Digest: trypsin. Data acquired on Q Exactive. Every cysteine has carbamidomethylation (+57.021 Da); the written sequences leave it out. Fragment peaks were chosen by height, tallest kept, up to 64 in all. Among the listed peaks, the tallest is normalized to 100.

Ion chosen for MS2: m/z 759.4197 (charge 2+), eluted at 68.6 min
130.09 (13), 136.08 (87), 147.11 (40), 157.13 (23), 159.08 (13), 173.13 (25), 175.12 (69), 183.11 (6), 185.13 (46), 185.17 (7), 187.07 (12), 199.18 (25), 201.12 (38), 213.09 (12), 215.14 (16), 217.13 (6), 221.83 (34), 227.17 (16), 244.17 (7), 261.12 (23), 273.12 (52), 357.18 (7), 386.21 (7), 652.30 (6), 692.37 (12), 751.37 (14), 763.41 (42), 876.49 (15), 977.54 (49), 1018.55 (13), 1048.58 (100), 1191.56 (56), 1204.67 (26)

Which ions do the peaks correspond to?
175.12	y1
692.37	y6
763.41	y7
876.49	y8
977.54	y9
1048.58	y10
1204.67	y12
185.13	b2
157.13	a2
159.08	internal-AS
187.07	internal-EG
215.14	internal-TL
261.12	internal-YP
357.18	internal-AEGV
136.08	imm(Y)

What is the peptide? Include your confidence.
IAEGVATLAASVYPR - 99%

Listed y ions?
y1, y6, y7, y8, y9, y10 and y12.